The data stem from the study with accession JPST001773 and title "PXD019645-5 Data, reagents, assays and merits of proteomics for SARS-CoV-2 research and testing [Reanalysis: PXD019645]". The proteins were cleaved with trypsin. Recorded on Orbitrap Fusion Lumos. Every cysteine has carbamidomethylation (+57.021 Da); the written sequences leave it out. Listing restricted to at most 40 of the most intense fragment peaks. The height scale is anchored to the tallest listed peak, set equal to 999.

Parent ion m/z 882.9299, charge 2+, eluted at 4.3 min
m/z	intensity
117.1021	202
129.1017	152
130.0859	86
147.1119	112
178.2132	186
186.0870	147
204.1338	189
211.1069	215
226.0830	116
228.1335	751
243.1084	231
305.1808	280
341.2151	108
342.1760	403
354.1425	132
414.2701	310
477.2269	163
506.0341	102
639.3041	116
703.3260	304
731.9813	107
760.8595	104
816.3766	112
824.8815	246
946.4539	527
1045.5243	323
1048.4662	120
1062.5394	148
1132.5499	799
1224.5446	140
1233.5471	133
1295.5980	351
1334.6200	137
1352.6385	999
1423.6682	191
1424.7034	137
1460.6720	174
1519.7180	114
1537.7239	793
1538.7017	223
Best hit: VQNAGYSVSRPEGDTGK
Assignment confidence: 99%
Other possibilities: nothing close
Modified residues: none; Elemental formula: C73H117N23O28; Calculated mass: 1763.8438 Da; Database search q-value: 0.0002; Stretches of unproven order: V1-Q2, G5-Y6, S9-R10, P11-E12, G13-D14
Ion assignments:
- y(1)+ +K, 147.11
- y(2)+ +G, 204.13
- y(3)+ +T, 305.18
- y(5)+ +GD, 477.23
- y(7)+ +PE, 703.33
- y(9)+ +SR, 946.45
- y(10)+ +V, 1045.52
- y(11)+ +S, 1132.55
- y(13)+ +GY, 1352.64
- y(14)+ +A, 1423.67
- y(15)+ +N, 1537.72
- b(2)+ +VQ, 228.13
- b(3)+ +N, 342.18
- b(10)+, 1062.54
- b(14)+, 1460.67
- y(1)-H2O+, 129.10
- y(1)-NH3+, 130.09
- y(12)-H2O++, 639.30
- y(13)-H2O+, 1334.62
- y(15)-H2O+, 1519.72
- y(15)-NH3++, 760.86
- y(16)-NH3++, 824.88
- b(2)-NH3+, 211.11
- int NA, 186.09
- int QN, 243.11